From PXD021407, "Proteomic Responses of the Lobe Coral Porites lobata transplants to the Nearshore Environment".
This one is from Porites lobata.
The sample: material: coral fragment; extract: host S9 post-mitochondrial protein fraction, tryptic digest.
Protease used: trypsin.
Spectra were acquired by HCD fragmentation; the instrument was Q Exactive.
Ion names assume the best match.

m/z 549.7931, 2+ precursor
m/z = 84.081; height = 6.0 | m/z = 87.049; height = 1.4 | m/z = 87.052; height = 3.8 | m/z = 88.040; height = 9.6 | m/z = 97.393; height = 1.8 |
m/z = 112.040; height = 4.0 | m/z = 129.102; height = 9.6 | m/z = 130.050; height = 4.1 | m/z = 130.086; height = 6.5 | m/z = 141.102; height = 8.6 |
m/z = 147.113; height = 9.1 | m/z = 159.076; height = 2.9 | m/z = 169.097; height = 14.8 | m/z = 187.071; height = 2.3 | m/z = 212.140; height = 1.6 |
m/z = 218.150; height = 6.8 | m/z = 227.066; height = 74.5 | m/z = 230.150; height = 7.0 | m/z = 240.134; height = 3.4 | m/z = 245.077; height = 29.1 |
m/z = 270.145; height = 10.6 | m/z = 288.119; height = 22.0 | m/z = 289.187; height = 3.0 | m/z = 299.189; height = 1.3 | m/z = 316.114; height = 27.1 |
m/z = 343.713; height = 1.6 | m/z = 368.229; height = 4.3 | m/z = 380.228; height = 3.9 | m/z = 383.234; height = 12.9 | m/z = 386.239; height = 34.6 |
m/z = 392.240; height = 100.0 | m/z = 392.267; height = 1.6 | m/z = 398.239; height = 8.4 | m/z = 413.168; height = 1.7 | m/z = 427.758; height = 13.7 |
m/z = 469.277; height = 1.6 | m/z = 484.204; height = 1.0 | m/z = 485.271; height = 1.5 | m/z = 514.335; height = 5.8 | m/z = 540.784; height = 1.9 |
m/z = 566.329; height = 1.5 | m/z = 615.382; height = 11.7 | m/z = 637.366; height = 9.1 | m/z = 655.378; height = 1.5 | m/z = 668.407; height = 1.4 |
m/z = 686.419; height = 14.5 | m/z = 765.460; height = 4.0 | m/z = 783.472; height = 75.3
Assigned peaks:
147.113 y1
218.150 y2
289.187 y3
386.239 y4
514.335 y5
615.382 y6
686.419 y7
343.713 y7^2
783.472 y8
392.240 y8^2
427.758 y9^2
485.271 y10^2
130.050 b1
245.077 b2
316.114 b3
413.168 b4
484.204 b5
129.102 y1-H2O
130.086 y1-NH3
368.229 y4-H2O
299.189 y6-H2O^2
668.407 y7-H2O
765.460 y8-H2O
383.234 y8-H2O^2
227.066 b2-H2O
288.119 a3
540.784 precursor-H2O^2
141.102 int. AP-CO
159.076 int. DA-CO
169.097 int. AP
187.071 int. DA
212.140 int. TK-H2O
230.150 int. TK
240.134 int. APA
270.145 int. PAT
398.239 int. PATK
566.329 int. PATKPA
84.081 imm. K-NH3
88.040 imm. D
Top hit: [+42.0106]-SDAPATKPAAK
Confidence: 99%
Also possible: none found
Modifications: acetylation on the N-terminus; Calculated monoisotopic mass: 1097.5717 Da; Precursor error: -0.0 ppm; Matched intensity: 95%; Cleavages seen: 10 of 10; Protein: H15 domain-containing protein (PLOB_00010198, A0ABN8QVG7); Observed mass: 1097.572 Da; Order taken from the database: none